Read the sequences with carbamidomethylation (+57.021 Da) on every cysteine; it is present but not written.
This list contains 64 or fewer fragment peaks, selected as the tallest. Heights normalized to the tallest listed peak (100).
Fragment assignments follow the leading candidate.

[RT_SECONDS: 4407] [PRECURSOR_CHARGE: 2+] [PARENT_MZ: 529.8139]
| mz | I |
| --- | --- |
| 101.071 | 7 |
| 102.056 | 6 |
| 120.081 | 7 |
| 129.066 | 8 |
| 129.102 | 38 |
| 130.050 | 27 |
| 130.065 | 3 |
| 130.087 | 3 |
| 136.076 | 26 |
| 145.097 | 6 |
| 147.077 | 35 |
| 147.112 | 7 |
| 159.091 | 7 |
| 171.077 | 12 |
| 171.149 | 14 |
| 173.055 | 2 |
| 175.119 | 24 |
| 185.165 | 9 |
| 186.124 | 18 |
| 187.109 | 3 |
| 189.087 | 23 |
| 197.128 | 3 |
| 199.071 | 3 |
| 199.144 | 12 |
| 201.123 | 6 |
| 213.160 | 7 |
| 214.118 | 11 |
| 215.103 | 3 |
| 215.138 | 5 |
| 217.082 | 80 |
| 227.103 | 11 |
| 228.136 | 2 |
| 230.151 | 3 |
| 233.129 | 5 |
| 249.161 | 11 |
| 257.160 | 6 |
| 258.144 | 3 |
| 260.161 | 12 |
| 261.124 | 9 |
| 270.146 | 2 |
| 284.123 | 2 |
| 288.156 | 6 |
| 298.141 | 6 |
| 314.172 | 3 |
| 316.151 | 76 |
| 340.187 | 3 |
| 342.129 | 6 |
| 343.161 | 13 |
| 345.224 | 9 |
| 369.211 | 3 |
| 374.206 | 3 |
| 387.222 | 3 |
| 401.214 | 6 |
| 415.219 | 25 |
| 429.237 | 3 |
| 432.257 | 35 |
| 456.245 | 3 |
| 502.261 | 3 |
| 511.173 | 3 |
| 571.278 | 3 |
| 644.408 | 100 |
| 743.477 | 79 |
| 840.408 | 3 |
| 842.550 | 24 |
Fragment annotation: {"644.41": "y6", "217.08": "b2", "743.48": "y7", "316.15": "b3", "432.26": "y4", "415.22": "b4", "842.55": "y8", "175.12": "y1", "189.09": "a2", "171.15": "internal VV-CO", "199.14": "internal VV", "185.17": "internal VI-CO", "345.22": "y3", "213.16": "internal VI", "257.16": "y2-NH3", "288.16": "a3", "298.14": "b3-H2O", "258.14": "internal VSA", "215.10": "internal DV", "199.07": "b2-H2O", "187.11": "internal VS", "387.22": "a4", "314.17": "internal DVV"}
Putative IDs:
#1 TDVVIVSAVR	99%
Mods: none
Formula: C46H83N13O15
Precursor mass error: +0.1 ppm
Bonds covered: 6 of 9
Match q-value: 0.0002

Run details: Proteins were cut into peptides with trypsin. Setup: Q Exactive HF, HCD.